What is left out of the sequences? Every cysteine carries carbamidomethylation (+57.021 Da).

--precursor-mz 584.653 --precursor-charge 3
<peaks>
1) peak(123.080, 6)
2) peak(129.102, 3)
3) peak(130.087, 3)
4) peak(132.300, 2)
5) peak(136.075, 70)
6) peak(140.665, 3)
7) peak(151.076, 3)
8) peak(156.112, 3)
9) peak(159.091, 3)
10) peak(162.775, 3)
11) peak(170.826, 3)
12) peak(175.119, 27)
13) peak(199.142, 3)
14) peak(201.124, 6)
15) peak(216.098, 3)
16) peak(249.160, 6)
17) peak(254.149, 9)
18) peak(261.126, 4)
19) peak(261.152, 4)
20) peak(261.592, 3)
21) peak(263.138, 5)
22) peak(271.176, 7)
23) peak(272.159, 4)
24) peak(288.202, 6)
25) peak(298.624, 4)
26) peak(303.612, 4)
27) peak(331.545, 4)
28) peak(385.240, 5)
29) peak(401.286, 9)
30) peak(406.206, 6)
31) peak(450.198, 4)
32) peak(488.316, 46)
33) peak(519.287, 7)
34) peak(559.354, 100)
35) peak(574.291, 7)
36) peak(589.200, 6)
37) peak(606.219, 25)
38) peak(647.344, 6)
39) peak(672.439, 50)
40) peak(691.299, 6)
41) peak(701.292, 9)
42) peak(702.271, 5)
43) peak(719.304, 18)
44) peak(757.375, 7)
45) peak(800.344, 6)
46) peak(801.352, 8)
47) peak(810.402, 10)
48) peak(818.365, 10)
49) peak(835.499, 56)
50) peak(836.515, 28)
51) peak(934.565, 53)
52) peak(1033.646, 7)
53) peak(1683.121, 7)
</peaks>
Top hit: TNDQM[Oxidation]LVVYLASLIR [near certain]
PTMs: oxidation on M5 | Chemical formula: C77H130N20O24S | Calculated monoisotopic mass: 1750.9288 Da | Backbone bonds with an ion: 11 of 14 | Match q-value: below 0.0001 | From protein: PSMD7 (MEDL_22434, A0A8S3RNU0) | Measured neutral mass: 1750.937 Da | Order not shown by the fragments: T1-N2, D3-M5
Identified fragments:
  175.12 y1
  288.20 y2
  401.29 y3
  488.32 y4
  559.35 y5
  672.44 y6
  835.50 y7
  934.57 y8
  1033.65 y9
  216.10 b2
  606.22 b5
  719.30 b6
  818.37 b7
  271.18 y2-NH3
  589.20 b5-NH3
  701.29 b6-H2O
  702.27 b6-NH3
  801.35 b7-NH3
  199.14 int VV
  201.12 int SL
  254.15 int LAS-H2O
  261.13 int M[Oxidation]L
  263.14 int VY
  272.16 int LAS
  136.08 Imm-Y

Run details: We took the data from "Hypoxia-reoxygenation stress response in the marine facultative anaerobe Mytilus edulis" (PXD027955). Sample: Mytilus edulis. The proteins underwent trypsin digestion. Source instrument: Q Exactive.